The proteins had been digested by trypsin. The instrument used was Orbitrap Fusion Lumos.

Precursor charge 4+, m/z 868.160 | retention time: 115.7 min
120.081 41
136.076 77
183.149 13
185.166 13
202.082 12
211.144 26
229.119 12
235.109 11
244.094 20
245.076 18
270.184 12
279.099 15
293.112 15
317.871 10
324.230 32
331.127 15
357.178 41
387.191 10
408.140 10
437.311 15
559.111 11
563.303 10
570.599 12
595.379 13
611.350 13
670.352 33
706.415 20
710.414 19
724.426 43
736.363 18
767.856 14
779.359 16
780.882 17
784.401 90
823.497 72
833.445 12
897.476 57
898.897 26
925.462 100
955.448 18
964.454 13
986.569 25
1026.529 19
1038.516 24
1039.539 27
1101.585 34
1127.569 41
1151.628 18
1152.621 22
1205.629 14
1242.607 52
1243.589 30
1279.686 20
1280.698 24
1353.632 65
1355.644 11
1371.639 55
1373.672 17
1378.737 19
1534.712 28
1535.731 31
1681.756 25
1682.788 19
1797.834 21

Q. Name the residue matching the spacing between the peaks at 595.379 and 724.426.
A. The gap is 129.047, which matches glutamate (E), residue mass 129.043.

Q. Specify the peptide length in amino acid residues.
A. Its length is 30 residues.

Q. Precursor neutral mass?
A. Computed: 3468.611 Da. Method: (m/z − 1.00728) × 4.

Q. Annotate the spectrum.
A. imm(F) (120.081) | imm(Y) (136.076) | a2 (183.149) | int. SN (202.082) | b2 (211.144) | int. EV (229.119) | int. NE (244.094) | int. DE (245.076) | int. YD (279.099) | int. YE (293.112) | b3 (324.230) | int. ESN (331.127) | int. NEI (357.178) | int. GTEV (387.191) | int. YDE (408.140) | b4 (437.311) | b6 (595.379) | y6 (670.352) | b7-H2O (706.415) | b7 (724.426) | y13²⁺ (767.856) | y7 (784.401) | b8 (823.497) | y8 (897.476) | y15²⁺ (898.897) | y16²⁺ (955.448) | b9 (986.569) | y9 (1026.529) | b10 (1101.585) | y10 (1127.569) | y11 (1242.607) | y12-H2O (1353.632) | y12 (1371.639) | y13 (1534.712) | y14 (1681.756)

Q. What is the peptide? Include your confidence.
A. {"LPIIGTEVYDESNEIDFYEDTEINGSHIEK": "near certain, 98%"}

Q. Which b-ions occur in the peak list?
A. b2, b3, b4, b6, b7, b8, b9 and b10.